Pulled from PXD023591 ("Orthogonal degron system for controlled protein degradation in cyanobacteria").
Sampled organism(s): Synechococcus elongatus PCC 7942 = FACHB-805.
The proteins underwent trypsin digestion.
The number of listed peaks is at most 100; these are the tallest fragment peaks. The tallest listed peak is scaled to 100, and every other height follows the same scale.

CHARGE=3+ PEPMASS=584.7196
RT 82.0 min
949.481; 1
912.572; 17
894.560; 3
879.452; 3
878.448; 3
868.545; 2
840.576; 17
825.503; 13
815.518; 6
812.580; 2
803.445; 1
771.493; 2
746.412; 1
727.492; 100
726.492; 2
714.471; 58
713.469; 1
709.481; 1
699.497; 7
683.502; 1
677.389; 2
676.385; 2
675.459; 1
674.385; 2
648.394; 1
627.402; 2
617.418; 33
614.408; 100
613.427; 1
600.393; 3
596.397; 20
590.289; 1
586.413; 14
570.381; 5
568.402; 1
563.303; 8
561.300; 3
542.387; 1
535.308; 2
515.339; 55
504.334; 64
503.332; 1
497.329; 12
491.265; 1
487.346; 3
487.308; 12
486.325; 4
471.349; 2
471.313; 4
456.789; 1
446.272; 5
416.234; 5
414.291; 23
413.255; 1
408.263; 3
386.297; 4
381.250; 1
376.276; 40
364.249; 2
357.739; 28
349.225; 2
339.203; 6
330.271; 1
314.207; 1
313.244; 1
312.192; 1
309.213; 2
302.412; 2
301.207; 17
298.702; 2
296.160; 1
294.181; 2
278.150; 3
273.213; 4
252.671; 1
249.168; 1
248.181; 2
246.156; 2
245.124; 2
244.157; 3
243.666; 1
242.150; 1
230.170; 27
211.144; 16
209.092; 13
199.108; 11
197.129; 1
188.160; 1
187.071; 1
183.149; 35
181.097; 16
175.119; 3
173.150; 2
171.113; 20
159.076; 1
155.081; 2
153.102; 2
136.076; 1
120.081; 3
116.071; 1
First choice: [TMT6plex]-AITVLIPTPLQK[TMT6plex]
Estimated probability: 0.99
Mods: a TMT 6/10/11-plex tag on the N-terminus and a TMT 6/10/11-plex tag on K12; Theoretical neutral mass: 1751.1326 Da; Mass error: +2.5 ppm; Intensity explained: 86%; Bond coverage: 11 of 11; Source protein: Uncharacterized protein (Synpcc7942_1781, Q31MA8); Residues: 2-13; Protein's organism: Synechococcus elongatus
Assigned peaks: {"int. PT-CO": 171.113, "int. PT-H2O": 181.097, "int. IP-CO": 183.149, "int. PT": 199.108, "int. IP": 211.144, "whole tag": 230.170, "int. LQ": 242.150, "y2-NH3^2": 244.157, "y2^2": 252.671, "a1": 273.213, "int. PTP-H2O": 278.150, "int. IPT-H2O": 294.181, "int. PTP": 296.160, "b1": 301.207, "y3^2": 309.213, "int. IPT": 312.192, "int. ITV": 314.207, "int. PLQ": 339.203, "y4-NH3^2": 349.225, "y4^2": 357.739, "y1": 376.276, "a2": 386.297, "y5^2": 408.263, "b2": 414.291, "y6^2": 456.789, "y2-H2O": 486.325, "y2-NH3": 487.308, "a3": 487.346, "b3-H2O": 497.329, "y2": 504.334, "b3": 515.339, "a4": 586.413, "b4-H2O": 596.397, "y3-NH3": 600.393, "b4": 614.408, "y3": 617.418, "a5": 699.497, "b5-H2O": 709.481, "y4": 714.471, "b5": 727.492, "a6": 812.580, "y5": 815.518, "b6": 840.576, "y6-H2O": 894.560, "y6": 912.572}
Likely interfering peptide: [TMT6plex]-GEFLSDAQLDALSR, 3+, precursor 584.31. Ions: y1 175.119, b2 416.234, y4 446.272, y5 561.300, b3 563.303, y6 674.385, b4 676.385, b6 878.448, b7 949.481